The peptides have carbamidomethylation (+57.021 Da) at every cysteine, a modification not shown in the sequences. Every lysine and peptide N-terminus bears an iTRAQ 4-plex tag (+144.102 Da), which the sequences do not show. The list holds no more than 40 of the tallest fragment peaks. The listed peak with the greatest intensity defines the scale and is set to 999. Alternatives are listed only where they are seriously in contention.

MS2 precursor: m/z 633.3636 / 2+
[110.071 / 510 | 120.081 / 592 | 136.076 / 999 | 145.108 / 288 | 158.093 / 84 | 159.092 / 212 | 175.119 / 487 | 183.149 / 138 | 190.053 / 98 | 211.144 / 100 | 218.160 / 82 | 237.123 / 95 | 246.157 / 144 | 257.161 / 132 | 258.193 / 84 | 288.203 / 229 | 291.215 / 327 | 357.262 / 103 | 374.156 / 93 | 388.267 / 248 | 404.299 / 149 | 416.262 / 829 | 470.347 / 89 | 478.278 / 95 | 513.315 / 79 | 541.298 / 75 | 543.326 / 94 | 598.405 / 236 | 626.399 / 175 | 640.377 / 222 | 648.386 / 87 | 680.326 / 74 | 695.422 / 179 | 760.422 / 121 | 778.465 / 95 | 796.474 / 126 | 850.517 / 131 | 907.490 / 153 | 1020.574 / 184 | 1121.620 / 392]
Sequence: TLFTLEELR
Estimated confidence: 99%
Other candidates: none
Modifications: only the fixed ones | Chemical formula: C55[13C]3H96N13[15N]O17 | Monoisotopic mass: 1264.7149 Da | Share of listed intensity explained: 27% | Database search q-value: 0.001 | Residues whose order the peaks leave open: T4-E7
Peaks accounted for: imm(F) = 120.081; whole tag = 145.108; y1-NH3 = 158.093; y1 = 175.119; a1 = 218.160; b1 = 246.157; y2 = 288.203; y6 = 760.422; y7 = 907.490; y8 = 1020.574

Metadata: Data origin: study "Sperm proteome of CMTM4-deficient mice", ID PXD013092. Material from Mus musculus was analysed. Sample details: material: sperm; itraq mix: Cmtm4 knockout and wild type. Digestion enzyme: trypsin. The data come from Q Exactive.